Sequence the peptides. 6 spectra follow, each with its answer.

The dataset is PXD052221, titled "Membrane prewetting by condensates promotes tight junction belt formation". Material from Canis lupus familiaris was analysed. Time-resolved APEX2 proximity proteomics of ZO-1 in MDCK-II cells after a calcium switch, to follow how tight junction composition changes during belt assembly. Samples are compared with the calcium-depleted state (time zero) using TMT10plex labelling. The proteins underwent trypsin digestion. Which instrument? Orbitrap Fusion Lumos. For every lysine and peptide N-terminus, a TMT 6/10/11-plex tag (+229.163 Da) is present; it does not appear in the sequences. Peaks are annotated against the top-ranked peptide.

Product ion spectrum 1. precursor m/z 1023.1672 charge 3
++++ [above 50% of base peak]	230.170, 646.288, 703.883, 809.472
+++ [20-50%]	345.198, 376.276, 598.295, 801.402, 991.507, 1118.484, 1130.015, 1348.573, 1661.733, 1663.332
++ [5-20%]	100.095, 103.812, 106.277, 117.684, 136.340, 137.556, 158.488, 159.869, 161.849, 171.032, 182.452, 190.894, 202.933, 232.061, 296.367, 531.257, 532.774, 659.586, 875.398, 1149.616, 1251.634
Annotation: 376.276 [y1 +K], 809.472 [y5], 1149.616 [y9], 703.883 [y11^2 +TR], 345.198 [b1 +D], 531.257 [b3 +GE], 646.288 [b4 +D], 875.398 [b6 +QT], 1118.484 [b8 +QD], 1348.573 [b10 +TE], 1661.733 [b13 +VVD], 1130.015 [b19^2], 230.170 [whole tag]
Best candidate: DGEDQTQDTEVVDTRPAGDGTFQK
Estimated confidence: very likely
Modified residues: only the fixed ones
Explained intensity: 62%
Measured neutral mass: 3066.480 Da
Order not fixed by the main ion series: G2-E3, Q5-T6, Q7-D8, T9-E10, V11-D13, T14-R15, P16-D19, G20-Q23

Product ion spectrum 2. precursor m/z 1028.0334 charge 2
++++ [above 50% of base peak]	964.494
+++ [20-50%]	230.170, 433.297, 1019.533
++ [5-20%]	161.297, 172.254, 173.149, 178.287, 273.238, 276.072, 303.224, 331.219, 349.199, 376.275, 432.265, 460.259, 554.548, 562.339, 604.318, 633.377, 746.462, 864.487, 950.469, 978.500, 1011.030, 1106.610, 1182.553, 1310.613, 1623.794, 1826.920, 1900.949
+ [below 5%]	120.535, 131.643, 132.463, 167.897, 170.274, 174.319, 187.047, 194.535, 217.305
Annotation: 376.275 [y1 +K], 433.297 [y2 +G], 562.339 [y3 +E], 633.377 [y4 +A], 746.462 [y5 +L], 331.219 [b1 +T], 460.259 [b2 +E], 604.318 [b4 +GS], 950.469 [b8], 303.224 [a1], 432.265 [a2], 1019.533 [precursor-NH3^2], 230.170 [whole tag]
Best candidate: TEGSSTASSGSQLAEGK
Estimated confidence: near certain
Modified residues: only the fixed ones
Explained intensity: 46%
Measured neutral mass: 2054.052 Da
Order not fixed by the main ion series: G3-S4, S5-S8, S9-Q12

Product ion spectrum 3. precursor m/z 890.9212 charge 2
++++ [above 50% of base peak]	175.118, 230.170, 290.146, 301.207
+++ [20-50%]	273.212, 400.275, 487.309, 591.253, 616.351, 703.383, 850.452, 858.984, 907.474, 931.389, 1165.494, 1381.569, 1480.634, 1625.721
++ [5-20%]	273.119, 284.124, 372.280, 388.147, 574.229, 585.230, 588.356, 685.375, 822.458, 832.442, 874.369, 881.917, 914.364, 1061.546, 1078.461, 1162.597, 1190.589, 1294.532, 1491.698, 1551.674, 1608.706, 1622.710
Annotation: 175.118 [y1 +R], 290.146 [y2 +D], 591.253 [y4 +WD], 874.369 [y7 +PGE], 931.389 [y8 +G], 1078.461 [y9 +F], 1165.494 [y10 +S], 1294.532 [y11 +E], 1381.569 [y12 +S], 1480.634 [y13 +V], 301.207 [b1 +A], 400.275 [b2 +V], 487.309 [b3 +S], 616.351 [b4 +E], 703.383 [b5 +S], 850.452 [b6 +F], 907.474 [b7 +G], 1061.546 [b9 +PG], 1190.589 [b10 +E], 1491.698 [b12 +WD], 273.119 [y2-NH3], 388.147 [y3-NH3], 574.229 [y4-NH3], 914.364 [y8-NH3], 685.375 [b5-H2O], 832.442 [b6-H2O], 273.212 [a1], 372.280 [a2], 588.356 [a4], 822.458 [a6], 1162.597 [a10], 881.917 [precursor-H2O^2], 284.124 [internal PGE], 585.230 [internal PGEWD], 230.170 [whole tag]
Best candidate: AVSESFGPGEWDDR
Estimated confidence: near certain
Modified residues: only the fixed ones
Explained intensity: 89%
Measured neutral mass: 1779.828 Da
Order not fixed by the main ion series: P8-G9, W11-D12

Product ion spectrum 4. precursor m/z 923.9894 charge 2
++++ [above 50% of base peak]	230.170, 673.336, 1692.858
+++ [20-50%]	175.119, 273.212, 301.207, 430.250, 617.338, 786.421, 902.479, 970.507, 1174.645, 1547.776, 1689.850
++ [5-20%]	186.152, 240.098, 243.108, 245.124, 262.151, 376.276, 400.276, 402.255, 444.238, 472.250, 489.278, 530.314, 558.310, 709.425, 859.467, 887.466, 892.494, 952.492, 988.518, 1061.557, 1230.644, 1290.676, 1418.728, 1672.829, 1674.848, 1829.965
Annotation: 175.119 [y1 +R], 262.151 [y2 +S], 489.278 [y4 +NI], 617.338 [y5 +Q], 859.467 [y7 +LE], 1061.557 [y9 +TT], 1174.645 [y10 +I], 301.207 [b1 +A], 430.250 [b2 +E], 558.310 [b3 +Q], 673.336 [b4 +D], 786.421 [b5 +I], 887.466 [b6 +T], 988.518 [b7 +T], 1230.644 [b9 +LE], 245.124 [y2-NH3], 472.250 [y4-NH3], 970.507 [b7-H2O], 273.212 [a1], 402.255 [a2], 530.314 [a3], 243.108 [internal QN], 230.170 [whole tag]
Best candidate: AEQDITTLEQNISR
Estimated confidence: near certain
Modified residues: only the fixed ones
Explained intensity: 68%
Measured neutral mass: 1845.964 Da
Order not fixed by the main ion series: L8-E9, N11-I12

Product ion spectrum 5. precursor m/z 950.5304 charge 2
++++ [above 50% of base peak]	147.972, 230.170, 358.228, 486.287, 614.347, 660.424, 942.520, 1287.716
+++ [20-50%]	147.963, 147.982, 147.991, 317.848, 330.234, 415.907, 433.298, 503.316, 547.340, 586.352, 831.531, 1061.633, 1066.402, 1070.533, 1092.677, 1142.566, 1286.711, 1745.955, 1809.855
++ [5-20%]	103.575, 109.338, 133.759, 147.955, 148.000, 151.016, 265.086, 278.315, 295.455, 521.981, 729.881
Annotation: 433.298 [y2 +GK], 547.340 [y3 +N], 660.424 [y4 +L], 1286.711 [y10], 358.228 [b1 +Q], 486.287 [b2 +Q], 614.347 [b3 +Q], 1070.533 [b7], 330.234 [a1], 586.352 [a3], 230.170 [whole tag]
Best candidate: QQQPETEAVLNGK
Estimated confidence: near certain
Modified residues: only the fixed ones
Explained intensity: 45%
Measured neutral mass: 1899.046 Da
Order not fixed by the main ion series: P4-E7, A8-V9, G12-K13

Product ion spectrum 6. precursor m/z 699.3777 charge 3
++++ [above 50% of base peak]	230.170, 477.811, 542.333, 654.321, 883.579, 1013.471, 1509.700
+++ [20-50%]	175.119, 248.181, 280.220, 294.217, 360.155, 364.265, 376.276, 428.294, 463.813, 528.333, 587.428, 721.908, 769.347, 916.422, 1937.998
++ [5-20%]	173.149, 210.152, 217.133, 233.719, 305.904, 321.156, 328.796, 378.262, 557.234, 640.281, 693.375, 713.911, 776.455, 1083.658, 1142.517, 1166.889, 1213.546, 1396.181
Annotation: 175.119 [y1 +R], 654.321 [y5], 769.347 [y6 +D], 916.422 [y7 +F], 1013.471 [y8 +P], 1142.517 [y9 +E], 1213.546 [y10 +A], 1509.700 [y13 +PAQ], 587.428 [b1 +K], 294.217 [b1^2], 378.262 [b3^2 +PA], 883.579 [b4 +Q], 477.811 [b5^2 +A], 1083.658 [b6 +E], 542.333 [b6^2], 721.908 [b9^2 +PFD], 321.156 [y2-NH3], 693.375 [precursor-H2O^3], 360.155 [internal PFD], 230.170 [whole tag]
Best candidate: KPAQAEPFDNTTYR
Estimated confidence: near certain
Modified residues: only the fixed ones
Explained intensity: 66%
Measured neutral mass: 2095.111 Da
Order not fixed by the main ion series: P2-A3, N10-Y13